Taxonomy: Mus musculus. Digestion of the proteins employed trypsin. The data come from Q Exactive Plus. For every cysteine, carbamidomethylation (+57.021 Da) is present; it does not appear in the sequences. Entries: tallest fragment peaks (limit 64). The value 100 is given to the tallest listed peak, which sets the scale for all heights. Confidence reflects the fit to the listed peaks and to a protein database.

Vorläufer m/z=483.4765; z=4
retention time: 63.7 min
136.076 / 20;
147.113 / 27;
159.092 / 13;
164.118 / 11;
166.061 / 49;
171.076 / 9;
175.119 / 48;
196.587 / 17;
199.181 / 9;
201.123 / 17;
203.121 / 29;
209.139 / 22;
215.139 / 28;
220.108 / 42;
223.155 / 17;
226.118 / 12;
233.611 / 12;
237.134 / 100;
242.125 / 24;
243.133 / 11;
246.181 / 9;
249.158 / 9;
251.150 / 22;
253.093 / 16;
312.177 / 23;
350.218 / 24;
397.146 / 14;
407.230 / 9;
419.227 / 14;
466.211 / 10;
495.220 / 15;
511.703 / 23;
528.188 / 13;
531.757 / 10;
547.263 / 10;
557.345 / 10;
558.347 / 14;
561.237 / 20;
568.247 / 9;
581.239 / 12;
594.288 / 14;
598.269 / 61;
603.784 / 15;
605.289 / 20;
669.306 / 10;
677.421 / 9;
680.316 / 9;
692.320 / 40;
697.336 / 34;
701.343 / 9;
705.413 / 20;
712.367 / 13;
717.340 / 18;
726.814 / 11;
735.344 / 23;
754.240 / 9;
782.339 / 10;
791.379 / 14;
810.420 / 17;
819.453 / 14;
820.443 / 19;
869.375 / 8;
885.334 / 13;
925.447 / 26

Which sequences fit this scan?
#1 VHLEN[Deamidated]MGSHDIVDGNHR, 99%

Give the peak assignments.
175.12: y1; 312.18: y2; 242.13: y4^2+; 598.27: y5; 697.34: y6; 810.42: y7; 925.45: y8; 531.76: y9^2+; 603.78: y11^2+; 669.31: y12^2+; 726.81: y13^2+; 237.13: b2; 350.22: b3; 594.29: b5; 869.38: b8; 561.24: b10^2+; 466.21: y4-17; 233.61: y4-17^2+; 581.24: y5-17; 680.32: y6-17; 209.14: a2; 215.14: int LE-28; 223.16: int HL-28; 243.13: int LE; 251.15: int HL; 253.09: int HD; 397.15: int GSHD; 495.22: int HLEN[Deamidated]

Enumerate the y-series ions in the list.
y1, y2, y4, y5, y6, y7, y8, y9, y11, y12 and y13.

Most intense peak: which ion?
Peak at m/z 237.134, assigned b2: the first 2 residues (VH), charge 1+.

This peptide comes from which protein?
Spectrin beta chain, erythrocytic (Sptb, P15508), residues 128 to 144; the same sequence is also encoded elsewhere (other genes: 2).